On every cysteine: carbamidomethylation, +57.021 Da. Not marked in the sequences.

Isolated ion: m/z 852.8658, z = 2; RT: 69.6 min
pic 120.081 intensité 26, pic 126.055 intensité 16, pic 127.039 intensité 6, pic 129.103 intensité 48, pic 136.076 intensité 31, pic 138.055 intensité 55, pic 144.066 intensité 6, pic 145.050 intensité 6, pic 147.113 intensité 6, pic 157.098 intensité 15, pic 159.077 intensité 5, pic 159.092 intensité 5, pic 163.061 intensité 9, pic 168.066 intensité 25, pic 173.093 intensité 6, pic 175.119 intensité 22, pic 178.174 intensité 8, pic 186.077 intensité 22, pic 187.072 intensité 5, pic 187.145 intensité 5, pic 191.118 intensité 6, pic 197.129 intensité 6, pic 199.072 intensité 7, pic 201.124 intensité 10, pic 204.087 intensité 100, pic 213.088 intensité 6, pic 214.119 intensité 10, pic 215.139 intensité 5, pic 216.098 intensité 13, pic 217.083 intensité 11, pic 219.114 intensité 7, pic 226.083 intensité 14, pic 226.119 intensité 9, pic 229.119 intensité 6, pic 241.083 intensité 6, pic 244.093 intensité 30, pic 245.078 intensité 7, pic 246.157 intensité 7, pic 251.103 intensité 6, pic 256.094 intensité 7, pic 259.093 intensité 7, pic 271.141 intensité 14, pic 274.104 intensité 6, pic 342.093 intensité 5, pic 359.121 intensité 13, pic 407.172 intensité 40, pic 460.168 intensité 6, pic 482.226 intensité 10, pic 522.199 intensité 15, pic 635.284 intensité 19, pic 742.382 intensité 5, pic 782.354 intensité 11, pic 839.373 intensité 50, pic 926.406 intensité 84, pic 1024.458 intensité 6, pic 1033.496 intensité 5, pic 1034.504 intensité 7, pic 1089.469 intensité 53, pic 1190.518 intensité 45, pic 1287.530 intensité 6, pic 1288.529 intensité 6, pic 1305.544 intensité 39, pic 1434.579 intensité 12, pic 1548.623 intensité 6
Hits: unknown
Measured neutral mass: 1703.717 Da

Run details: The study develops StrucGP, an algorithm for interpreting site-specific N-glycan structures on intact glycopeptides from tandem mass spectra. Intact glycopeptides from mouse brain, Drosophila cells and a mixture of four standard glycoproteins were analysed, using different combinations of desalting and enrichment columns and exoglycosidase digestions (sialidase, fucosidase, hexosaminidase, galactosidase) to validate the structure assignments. Sample conditions: organism: Mus musculus; material: brain; treatment: sialidase. Cleavage enzyme: trypsin. Recorded with HCD fragmentation (instrument: Orbitrap Fusion Lumos).